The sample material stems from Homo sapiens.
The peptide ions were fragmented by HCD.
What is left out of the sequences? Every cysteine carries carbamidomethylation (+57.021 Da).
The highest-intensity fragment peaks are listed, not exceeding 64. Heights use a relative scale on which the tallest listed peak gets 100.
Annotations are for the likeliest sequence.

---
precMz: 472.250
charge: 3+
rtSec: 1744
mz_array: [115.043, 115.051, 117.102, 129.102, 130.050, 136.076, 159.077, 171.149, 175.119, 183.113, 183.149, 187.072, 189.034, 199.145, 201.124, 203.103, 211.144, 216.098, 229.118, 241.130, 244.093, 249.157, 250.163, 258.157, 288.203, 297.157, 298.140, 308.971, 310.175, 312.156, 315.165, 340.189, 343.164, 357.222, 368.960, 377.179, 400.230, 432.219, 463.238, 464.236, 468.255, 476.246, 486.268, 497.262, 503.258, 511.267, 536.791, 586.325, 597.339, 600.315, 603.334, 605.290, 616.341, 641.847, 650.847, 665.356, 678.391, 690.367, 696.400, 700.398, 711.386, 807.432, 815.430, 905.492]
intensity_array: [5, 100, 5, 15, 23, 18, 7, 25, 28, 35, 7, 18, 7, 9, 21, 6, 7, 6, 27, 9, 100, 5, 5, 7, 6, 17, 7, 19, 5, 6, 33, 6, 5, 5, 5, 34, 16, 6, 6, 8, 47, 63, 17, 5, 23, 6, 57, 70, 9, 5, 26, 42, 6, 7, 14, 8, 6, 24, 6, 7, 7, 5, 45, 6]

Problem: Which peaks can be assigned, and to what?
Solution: 377.179 = y3 | 476.246 = y4 | 605.290 = y5 | 815.430 = y7 | 486.268 = y8++ | 536.791 = y9++ | 586.325 = y10++ | 650.847 = y11++ | 115.051 = b2 | 244.093 = b3 | 343.164 = b4 | 600.315 = b6 | 641.847 = y11-H2O++ | 511.267 = b10-NH3++ | 216.098 = a3 | 315.165 = a4 | 159.077 = internal GE-CO | 183.113 = internal VT-H2O | 183.149 = internal PL-CO | 187.072 = internal GE | 201.124 = internal VT | 211.144 = internal PL | 229.118 = internal EV | 258.157 = internal TR | 340.189 = internal PLE | 357.222 = internal VTR

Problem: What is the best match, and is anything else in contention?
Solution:
- GGEVTRPLEVSRD: 0.99

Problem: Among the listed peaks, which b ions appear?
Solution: b2, b3, b4 and b6.

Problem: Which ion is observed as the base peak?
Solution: m/z 115.051: b2, the first 2 residues (GG), charge 1+.

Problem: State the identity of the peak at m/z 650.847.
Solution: That's y11++ at m/z 650.847, in other words the last 11 residues (EVTRPLEVSRD), charge 2+.

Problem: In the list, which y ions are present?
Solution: y3, y4, y5, y7, y8, y9, y10 and y11.